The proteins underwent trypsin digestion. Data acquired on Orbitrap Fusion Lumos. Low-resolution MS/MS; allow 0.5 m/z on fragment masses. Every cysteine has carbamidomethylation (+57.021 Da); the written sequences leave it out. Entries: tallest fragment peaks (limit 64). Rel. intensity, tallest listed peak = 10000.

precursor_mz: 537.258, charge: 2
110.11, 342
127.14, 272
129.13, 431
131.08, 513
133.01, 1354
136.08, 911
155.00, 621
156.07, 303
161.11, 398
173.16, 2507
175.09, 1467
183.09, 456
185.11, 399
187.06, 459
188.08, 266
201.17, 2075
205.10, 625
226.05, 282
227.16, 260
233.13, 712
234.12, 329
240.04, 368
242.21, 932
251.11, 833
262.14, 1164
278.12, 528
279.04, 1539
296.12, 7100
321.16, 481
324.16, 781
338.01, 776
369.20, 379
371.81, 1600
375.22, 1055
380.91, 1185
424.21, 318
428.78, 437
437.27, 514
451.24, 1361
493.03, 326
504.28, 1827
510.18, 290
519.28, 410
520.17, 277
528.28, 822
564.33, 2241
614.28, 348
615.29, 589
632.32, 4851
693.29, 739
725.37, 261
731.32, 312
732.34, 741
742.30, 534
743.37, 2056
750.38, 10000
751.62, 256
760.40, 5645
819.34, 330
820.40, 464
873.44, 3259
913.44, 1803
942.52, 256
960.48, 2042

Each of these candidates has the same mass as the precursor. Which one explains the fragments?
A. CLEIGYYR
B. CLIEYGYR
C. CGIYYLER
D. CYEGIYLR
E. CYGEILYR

E: CYGEILYR. A count of matched b and y ions gives 3 for A, 3 for B, 5 for C, 8 for D and 11 for E.

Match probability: 99%
Marked peaks: 133.01 a1; 136.08 imm. Y; 175.09 y1; 296.12 a2; 321.16 y2-NH3; 324.16 b2; 451.24 y3; 510.18 b4; 528.28 prec-H2O 2+; 564.33 y4; 693.29 y5; 732.34 y6-H2O; 750.38 y6; 913.44 y7